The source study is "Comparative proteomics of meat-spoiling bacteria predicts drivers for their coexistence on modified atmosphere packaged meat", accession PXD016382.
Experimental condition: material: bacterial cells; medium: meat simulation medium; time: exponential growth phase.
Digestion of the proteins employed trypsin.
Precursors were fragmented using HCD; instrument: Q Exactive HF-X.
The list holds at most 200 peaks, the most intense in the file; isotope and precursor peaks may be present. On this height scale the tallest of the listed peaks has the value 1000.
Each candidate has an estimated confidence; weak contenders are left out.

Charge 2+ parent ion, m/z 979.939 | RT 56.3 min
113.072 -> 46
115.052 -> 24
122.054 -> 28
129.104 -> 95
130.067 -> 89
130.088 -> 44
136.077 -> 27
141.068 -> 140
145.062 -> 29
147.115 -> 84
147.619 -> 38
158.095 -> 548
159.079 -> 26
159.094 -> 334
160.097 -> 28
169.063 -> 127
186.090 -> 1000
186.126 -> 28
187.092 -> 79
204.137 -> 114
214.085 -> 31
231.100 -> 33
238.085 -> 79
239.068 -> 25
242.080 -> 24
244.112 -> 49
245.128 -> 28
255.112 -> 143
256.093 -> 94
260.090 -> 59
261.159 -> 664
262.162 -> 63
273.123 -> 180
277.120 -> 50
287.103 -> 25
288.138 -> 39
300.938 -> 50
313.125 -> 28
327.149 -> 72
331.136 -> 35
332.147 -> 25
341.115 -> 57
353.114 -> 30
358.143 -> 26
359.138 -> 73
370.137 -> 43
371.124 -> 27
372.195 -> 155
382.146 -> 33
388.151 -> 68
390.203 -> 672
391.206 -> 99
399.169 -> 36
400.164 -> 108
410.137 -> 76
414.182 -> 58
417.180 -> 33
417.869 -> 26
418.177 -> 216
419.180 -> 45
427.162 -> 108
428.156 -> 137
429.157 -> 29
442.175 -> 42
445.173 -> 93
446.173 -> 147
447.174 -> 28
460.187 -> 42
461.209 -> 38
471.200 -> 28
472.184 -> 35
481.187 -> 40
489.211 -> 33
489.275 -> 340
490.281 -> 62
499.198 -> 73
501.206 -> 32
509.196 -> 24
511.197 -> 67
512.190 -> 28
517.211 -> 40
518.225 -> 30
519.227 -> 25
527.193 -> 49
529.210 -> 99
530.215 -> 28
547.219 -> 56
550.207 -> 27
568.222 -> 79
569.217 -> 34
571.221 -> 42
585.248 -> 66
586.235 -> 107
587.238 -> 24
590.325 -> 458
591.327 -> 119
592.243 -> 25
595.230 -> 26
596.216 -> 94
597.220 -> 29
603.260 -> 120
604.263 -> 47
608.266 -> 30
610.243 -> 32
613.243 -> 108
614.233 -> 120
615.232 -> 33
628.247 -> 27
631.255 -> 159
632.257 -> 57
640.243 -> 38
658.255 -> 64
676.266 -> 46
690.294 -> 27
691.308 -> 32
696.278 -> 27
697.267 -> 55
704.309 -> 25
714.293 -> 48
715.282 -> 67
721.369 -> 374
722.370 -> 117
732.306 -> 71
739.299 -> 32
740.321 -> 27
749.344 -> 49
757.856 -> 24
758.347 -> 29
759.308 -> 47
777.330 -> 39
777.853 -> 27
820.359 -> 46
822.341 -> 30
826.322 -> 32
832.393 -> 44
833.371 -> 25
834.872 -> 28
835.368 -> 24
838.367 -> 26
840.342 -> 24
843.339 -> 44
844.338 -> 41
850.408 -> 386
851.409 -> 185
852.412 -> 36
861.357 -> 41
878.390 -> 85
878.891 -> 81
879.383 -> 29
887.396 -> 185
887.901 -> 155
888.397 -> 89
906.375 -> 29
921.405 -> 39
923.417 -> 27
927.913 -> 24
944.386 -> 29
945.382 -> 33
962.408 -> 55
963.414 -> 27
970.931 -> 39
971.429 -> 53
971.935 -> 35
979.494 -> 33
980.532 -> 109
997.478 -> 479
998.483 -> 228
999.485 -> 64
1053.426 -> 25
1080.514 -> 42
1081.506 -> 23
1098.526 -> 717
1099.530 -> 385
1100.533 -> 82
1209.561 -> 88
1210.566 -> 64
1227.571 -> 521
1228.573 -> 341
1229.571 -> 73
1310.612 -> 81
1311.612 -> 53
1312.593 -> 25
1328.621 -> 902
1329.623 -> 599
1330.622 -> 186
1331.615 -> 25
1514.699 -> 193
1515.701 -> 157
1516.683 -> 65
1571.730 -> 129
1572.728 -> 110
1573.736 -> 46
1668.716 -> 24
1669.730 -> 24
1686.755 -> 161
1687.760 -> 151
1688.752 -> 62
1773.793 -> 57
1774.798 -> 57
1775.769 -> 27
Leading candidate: NASN(deam)GWTETFEMTVEGGK
Confidence in the match: 99%
Mods: deamidation on N4; Chemical formula: C83H123N21O32S; Share of listed intensity explained: 80%; Backbone bonds with an ion: 16 of 17; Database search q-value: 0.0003; Protein: Extracellular electron transfer flavoprotein PplA (pplA, A0AAW9K6Z1); Position in protein: 198-215; Organism: Carnobacterium maltaromaticum; Neutral mass: 1957.863 Da; Residues whose order the peaks leave open: N1-A2
Fragment annotation:
m/z 115.05: internal-GG
m/z 129.10: y1-H2O
m/z 130.09: y1-NH3
m/z 141.07: internal-AS-H2O
m/z 147.12: y1
m/z 158.10: a2
m/z 159.08: internal-AS
m/z 159.09: immonium W
m/z 160.10: immonium W iso1
m/z 169.06: b2-NH3
m/z 186.09: b2
m/z 186.13: y2-H2O
m/z 187.09: b2 iso1
m/z 204.14: y2
m/z 231.10: internal-TE
m/z 242.08: internal-SN(deam)G-H2O
m/z 244.11: internal-GW
m/z 245.13: a3
m/z 255.11: b3-H2O
m/z 256.09: b3-NH3
m/z 260.09: internal-SN(deam)G
m/z 261.16: y3
m/z 262.16: y3 iso1
m/z 273.12: b3
m/z 277.12: internal-FE
m/z 288.14: internal-WT
m/z 332.15: internal-TET
m/z 359.14: internal-N(deam)GW
m/z 370.14: b4-H2O
m/z 371.12: b4-NH3
m/z 372.20: y4-H2O
m/z 388.15: b4
m/z 390.20: y4
m/z 391.21: y4 iso1
m/z 417.18: a5
m/z 427.16: b5-H2O
m/z 445.17: b5
m/z 446.17: internal-SN(deam)GW
m/z 447.17: internal-SN(deam)GW iso1
m/z 460.19: internal-N(deam)GWT
m/z 461.21: internal-EMTV
m/z 489.28: y5
m/z 490.28: y5 iso1
m/z 590.33: y6
m/z 591.33: y6 iso1
m/z 603.26: a6
m/z 604.26: a6 iso1
m/z 613.24: b6-H2O
m/z 614.23: b6-NH3
m/z 615.23: b6-NH3 iso1
m/z 631.26: b6
m/z 632.26: b6 iso1
m/z 704.31: a7
m/z 714.29: b7-H2O
m/z 715.28: b7-NH3
m/z 721.37: y7
m/z 722.37: y7 iso1
m/z 732.31: b7
m/z 749.34: y13-NH3^2
m/z 757.86: y13^2
m/z 777.85: y14-NH3^2
m/z 832.39: y8-H2O
m/z 834.87: y15-H2O^2
m/z 835.37: y15-H2O^2 iso1
m/z 843.34: b8-H2O
m/z 844.34: b8-H2O iso1
m/z 850.41: y8
m/z 851.41: y8 iso1
m/z 852.41: y8 iso2
m/z 861.36: b8
m/z 878.39: y16-H2O^2
m/z 878.89: y16-H2O^2 iso1
m/z 887.40: y16^2
m/z 887.90: y16^2 iso1
m/z 888.40: y16^2 iso2
m/z 944.39: b9-H2O
m/z 945.38: b9-H2O iso1
m/z 970.93: precursor-H2O^2
m/z 971.43: precursor-NH3^2
m/z 971.94: precursor-NH3^2 iso1
m/z 997.48: y9
m/z 998.48: y9 iso1
m/z 999.49: y9 iso2
m/z 1080.51: y10-H2O
m/z 1098.53: y10
m/z 1099.53: y10 iso1
m/z 1100.53: y10 iso2
m/z 1209.56: y11-H2O
m/z 1210.57: y11-H2O iso1
m/z 1227.57: y11
m/z 1228.57: y11 iso1
m/z 1229.57: y11 iso2
m/z 1310.61: y12-H2O
m/z 1311.61: y12-H2O iso1
m/z 1328.62: y12
m/z 1329.62: y12 iso1
m/z 1330.62: y12 iso2
m/z 1331.62: y12 iso3
m/z 1514.70: y13
m/z 1515.70: y13 iso1
m/z 1571.73: y14
m/z 1572.73: y14 iso1
m/z 1573.74: y14 iso2
m/z 1686.76: y15
m/z 1687.76: y15 iso1
m/z 1688.75: y15 iso2
m/z 1773.79: y16
m/z 1774.80: y16 iso1